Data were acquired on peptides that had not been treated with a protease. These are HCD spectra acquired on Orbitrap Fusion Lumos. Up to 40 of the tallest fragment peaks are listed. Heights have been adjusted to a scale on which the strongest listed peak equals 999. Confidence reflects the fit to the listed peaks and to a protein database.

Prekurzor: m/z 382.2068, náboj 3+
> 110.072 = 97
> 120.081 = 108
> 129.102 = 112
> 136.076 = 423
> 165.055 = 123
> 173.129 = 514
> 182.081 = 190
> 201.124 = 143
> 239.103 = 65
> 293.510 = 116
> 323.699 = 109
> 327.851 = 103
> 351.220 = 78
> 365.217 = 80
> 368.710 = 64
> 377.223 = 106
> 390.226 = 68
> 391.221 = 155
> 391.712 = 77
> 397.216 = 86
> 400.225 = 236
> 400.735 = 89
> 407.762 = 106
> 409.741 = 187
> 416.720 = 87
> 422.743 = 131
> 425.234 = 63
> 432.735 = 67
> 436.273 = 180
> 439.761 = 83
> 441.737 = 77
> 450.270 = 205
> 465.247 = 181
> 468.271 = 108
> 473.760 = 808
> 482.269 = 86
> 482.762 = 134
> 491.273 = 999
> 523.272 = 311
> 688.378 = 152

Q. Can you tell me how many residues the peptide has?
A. The peptide is 9 residues long.

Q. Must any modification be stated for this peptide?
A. Yes, it bears oxidation on M6.

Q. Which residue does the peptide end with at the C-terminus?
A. Residue: tyrosine (Y).

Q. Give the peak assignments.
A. 182.081 y1 +Y, 239.103 y2 +G, 523.272 y8²⁺, 323.699 b5²⁺, 397.216 b6²⁺ +M[Oxidation], 482.269 b8²⁺ +IG, 688.378 y6-CH4SO, 491.273 y8-CH4SO²⁺, 473.760 b8-NH3²⁺, 391.221 internal-HRP, 110.072 immonium H, 136.076 immonium Y

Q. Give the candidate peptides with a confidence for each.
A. VHRPRM[Oxidation]IGY
Confidence in the match: firm
Alternatives: none in contention